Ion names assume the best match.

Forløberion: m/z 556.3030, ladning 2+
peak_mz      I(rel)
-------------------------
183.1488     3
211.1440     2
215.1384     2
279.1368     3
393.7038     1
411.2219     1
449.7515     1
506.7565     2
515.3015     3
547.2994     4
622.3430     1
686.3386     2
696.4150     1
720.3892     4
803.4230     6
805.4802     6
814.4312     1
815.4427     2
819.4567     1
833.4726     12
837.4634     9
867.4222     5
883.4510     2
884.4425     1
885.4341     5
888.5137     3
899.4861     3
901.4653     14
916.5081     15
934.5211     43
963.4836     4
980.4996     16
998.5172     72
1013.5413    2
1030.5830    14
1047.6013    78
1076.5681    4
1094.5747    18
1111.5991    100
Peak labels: 1111.60 (parent) | 998.52 (y(8)) | 934.52 (y(8)-CH4SO) | 980.50 (b(8)) | 916.51 (b(8)-CH4SO) | 901.47 (y(7)) | 833.47 (b(7)) | 837.46 (y(7)-CH4SO) | 805.48 (a(7)) | 547.30 (parent-H2O++) | 963.48 (b(8)-NH3) | 720.39 (int. PSKRNH) | 279.14 (y(2)) | 183.15 (a(2)) | 883.45 (y(7)-H2O) | 211.14 (b(2)) | 215.14 (y(2)-CH4SO) | 686.34 (y(5)) | 884.44 (y(7)-NH3) | 696.42 (b(6)) | 622.34 (y(5)-CH4SO) | 814.43 (y(6))
Best hit: LPSKRNHM[Oxidation]L
Confidence: 99%
Close rivals: none
Modifications: oxidation on M8; Molecular formula: C47H82N16O13S; Explained intensity: 68%; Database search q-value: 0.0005; From protein: WD repeat-containing protein 11 (WDR11, Q9BZH6); Protein's organism: Homo sapiens; Measured neutral mass: 1110.591 Da; Residues the ladder does not order: R5-N6

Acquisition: Organism(s): Homo sapiens. Conditions of this sample: strain: C1R.B*07:02; material: B-lymphoblastoid cells; genotype: transfected with HLA-B*07:02; treatment: uninfected; extract: HLA class I peptides immunopurified with W6/32 antibody; fraction: pool 2. The peptides were not produced by a protease digestion step. For these measurements the instrument was Q Exactive.